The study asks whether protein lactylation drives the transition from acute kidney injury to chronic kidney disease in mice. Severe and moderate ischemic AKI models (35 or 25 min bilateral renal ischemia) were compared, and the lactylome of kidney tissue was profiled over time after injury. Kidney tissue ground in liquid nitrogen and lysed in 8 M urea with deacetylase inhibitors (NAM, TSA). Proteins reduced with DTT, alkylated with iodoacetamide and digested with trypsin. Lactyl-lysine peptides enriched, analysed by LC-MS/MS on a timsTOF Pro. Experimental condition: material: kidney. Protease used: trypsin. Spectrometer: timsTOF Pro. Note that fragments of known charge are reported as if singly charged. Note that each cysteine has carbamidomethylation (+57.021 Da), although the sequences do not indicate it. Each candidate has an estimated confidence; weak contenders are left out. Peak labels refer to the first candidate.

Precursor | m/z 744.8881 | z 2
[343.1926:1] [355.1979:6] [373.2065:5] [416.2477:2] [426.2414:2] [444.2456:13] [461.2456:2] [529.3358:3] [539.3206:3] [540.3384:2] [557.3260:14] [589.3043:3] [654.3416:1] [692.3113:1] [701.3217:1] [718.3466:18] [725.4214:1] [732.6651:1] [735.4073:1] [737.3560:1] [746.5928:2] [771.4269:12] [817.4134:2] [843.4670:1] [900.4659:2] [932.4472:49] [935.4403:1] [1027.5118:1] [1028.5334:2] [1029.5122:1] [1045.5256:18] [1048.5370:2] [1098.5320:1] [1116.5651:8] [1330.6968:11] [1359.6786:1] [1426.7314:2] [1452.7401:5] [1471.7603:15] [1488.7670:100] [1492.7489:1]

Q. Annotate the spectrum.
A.
  461.2456 y4
  589.3043 y5 +Q
  718.3466 y6 +E
  817.4134 y7 +V
  932.4472 y8 +D
  1045.5256 y9 +I
  1116.5651 y10 +A
  1330.6968 y11 +K[+86.0368]
  373.2065 b3 +GTK[+86.0368]
  444.2456 b4 +A
  557.3260 b5 +I
  771.4269 b7 +DV
  900.4659 b8 +E
  1028.5334 b9 +Q
  701.3217 y6-NH3
  1027.5118 y9-H2O
  355.1979 b3-H2O
  539.3206 b5-H2O
  654.3416 b6-H2O
  416.2477 a4
  529.3358 a5
  1488.7670 parent

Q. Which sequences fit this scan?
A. GTK[+86.0368]AIDVEQGQTR
Confidence: 0.90

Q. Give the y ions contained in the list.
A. y4, y5, y6, y7, y8, y9, y10 and y11.

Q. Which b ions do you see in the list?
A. b3, b4, b5, b7, b8 and b9.

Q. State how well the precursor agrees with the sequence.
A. Expected m/z 744.8863; deviation +2.5 ppm.